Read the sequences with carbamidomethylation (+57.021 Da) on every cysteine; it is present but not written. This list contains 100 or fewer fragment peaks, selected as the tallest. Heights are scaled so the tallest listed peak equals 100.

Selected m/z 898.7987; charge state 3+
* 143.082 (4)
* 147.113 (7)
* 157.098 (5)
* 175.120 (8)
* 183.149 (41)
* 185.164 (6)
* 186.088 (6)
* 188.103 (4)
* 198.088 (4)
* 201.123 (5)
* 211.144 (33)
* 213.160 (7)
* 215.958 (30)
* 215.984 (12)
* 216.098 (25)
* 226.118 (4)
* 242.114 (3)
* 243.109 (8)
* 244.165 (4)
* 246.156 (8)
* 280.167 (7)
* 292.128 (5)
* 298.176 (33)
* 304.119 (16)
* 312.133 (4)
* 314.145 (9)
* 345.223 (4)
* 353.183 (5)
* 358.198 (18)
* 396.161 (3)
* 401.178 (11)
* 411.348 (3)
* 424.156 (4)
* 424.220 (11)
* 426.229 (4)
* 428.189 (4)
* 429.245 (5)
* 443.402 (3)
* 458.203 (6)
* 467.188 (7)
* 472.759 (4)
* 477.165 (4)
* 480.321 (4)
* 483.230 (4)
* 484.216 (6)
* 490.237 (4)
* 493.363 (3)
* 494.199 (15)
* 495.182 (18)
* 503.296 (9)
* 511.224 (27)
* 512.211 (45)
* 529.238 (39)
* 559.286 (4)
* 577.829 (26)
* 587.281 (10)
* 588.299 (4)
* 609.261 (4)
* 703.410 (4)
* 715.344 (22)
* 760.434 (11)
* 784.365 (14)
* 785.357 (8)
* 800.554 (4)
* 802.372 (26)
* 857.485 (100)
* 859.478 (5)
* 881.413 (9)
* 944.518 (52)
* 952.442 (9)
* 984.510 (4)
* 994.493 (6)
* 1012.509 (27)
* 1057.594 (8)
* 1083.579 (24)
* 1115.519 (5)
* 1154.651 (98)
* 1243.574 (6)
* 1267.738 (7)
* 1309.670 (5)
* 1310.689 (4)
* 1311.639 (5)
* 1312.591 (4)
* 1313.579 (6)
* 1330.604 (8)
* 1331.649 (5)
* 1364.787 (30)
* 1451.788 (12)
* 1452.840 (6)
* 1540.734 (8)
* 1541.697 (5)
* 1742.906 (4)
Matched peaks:
175.12 y1+
246.16 y2+
345.22 y3+
503.30 y5+
703.41 y7+
760.43 y8+
857.49 y9+
429.25 y9++
944.52 y10+
472.76 y10++
1057.59 y11+
1154.65 y12+
577.83 y12++
1267.74 y13+
1364.79 y14+
1083.58 y22++
216.10 b2+
401.18 b4+
458.20 b5+
529.24 b6+
881.41 b10+
952.44 b11+
1115.52 b12+
1243.57 b13+
1330.60 b14+
1540.73 b16+
198.09 b2-H2O+
312.13 b3-H2O+
511.22 b6-H2O+
512.21 b6-NH3+
609.26 b7-NH3+
1312.59 b14-H2O+
1313.58 b14-NH3+
188.10 a2+
183.15 int PL-CO
186.09 int NA
201.12 int LS
211.14 int PL
226.12 int GAP
242.11 int SPG
243.11 int NAG
280.17 int SPL-H2O
292.13 int YQ
298.18 int SPL
314.15 int NAGA
353.18 int PPGT
424.22 int PPGTA
587.28 int PPGTAY
Candidate sequences:
1. NTNAGAPPGTAYQSPLPLSPGSLSAVAR [0.99]
Elemental formula: C117H188N34O39; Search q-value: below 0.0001; Observed mass: 2693.374 Da; Residues the ladder does not order: N1-T2, N3-A4, P7-T10, S22-L23, S24-A25

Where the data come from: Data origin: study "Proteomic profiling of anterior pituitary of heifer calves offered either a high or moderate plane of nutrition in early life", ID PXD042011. Organism(s): Bos taurus. Conditions of this sample: material: anterior pituitary; time: 21 weeks of age. Digestion enzyme: trypsin. Fragment spectra were generated by HCD and measured on Q Exactive HF.